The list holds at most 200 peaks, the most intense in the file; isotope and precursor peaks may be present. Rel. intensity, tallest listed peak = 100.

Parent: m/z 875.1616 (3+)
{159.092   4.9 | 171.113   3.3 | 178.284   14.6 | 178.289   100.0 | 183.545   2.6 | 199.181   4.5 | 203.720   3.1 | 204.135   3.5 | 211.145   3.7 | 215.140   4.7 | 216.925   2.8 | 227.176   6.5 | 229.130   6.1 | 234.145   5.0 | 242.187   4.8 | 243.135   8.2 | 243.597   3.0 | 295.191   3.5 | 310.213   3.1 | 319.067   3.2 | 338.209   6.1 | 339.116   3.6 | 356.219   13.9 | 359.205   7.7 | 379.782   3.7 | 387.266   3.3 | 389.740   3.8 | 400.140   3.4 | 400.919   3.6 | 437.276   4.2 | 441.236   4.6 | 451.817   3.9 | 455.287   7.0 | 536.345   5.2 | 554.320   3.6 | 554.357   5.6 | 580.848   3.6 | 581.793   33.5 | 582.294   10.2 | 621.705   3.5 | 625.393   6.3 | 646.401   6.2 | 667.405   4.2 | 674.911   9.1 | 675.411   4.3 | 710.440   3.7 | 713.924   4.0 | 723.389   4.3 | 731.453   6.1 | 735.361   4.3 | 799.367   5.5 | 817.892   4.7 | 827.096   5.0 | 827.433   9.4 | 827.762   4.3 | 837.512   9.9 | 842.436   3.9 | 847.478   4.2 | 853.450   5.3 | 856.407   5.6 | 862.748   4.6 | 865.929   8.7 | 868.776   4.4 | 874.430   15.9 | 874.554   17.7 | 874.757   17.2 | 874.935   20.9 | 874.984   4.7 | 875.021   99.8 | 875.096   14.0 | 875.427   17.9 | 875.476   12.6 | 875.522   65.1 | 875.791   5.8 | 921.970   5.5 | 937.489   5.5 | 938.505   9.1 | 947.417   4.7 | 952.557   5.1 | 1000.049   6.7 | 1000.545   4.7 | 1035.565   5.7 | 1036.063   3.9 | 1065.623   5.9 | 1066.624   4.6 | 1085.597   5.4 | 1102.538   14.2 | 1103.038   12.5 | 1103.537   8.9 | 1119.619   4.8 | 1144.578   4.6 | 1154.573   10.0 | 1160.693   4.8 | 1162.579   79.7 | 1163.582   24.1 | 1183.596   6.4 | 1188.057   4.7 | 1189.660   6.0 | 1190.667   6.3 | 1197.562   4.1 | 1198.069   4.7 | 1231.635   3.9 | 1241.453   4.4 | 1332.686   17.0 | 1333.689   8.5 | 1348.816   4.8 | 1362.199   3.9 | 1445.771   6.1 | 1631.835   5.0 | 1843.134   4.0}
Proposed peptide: not identified
Observed mass: 2622.463 Da

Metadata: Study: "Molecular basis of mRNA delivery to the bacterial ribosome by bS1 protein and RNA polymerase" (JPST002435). Sample source (organism): Escherichia coli. Sample details: fraction: peptide SEC fraction 6. Protein cleavage by trypsin. Which instrument and fragmentation? Orbitrap Fusion Lumos and HCD.